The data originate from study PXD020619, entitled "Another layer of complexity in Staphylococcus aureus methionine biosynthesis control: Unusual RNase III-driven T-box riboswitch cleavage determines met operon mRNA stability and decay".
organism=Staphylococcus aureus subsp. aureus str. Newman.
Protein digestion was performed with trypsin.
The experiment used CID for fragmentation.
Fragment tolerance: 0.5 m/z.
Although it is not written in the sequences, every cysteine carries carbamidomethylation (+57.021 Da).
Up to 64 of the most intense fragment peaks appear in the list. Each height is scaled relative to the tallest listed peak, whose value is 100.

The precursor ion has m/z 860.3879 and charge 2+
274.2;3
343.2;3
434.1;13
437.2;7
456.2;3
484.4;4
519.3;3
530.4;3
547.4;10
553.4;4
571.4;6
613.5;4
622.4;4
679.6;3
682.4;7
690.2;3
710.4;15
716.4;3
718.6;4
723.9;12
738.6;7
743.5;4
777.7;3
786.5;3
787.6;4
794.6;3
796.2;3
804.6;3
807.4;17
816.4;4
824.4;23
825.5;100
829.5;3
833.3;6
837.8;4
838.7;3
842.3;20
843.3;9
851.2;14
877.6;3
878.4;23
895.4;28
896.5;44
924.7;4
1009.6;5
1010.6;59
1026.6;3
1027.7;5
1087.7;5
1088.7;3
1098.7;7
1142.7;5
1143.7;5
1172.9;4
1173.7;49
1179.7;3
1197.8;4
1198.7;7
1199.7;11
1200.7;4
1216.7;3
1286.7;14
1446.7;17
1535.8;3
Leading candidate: CICLYNAPDEEAVR[Label:13C(6)15N(4)]
Estimated confidence: almost certain
Other candidates: none found
Mods: a heavy SILAC label on R14
Calculated mass: 1718.7632 Da
Cleavages seen: 9 of 13
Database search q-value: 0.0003
From protein: Uncharacterized protein (NWMN_0115, A0A0H3K6D1)
Protein positions: 141-154
Order not fixed by the main ion series: C1-I2, P8-D9, E11-V13
Annotation:
mz,ion
274.2,b2
434.1,b3
484.4,y4
519.3,a4
547.4,b4
613.5,y5
682.4,a5
710.4,b5
723.9,y12 2+
807.4,b6-NH3
824.4,b6
825.5,y7
851.2,parent-H2O 2+
878.4,b7-NH3
895.4,b7
896.5,y8
1010.6,y9
1173.7,y10
1286.7,y11
1446.7,y12
1535.8,b13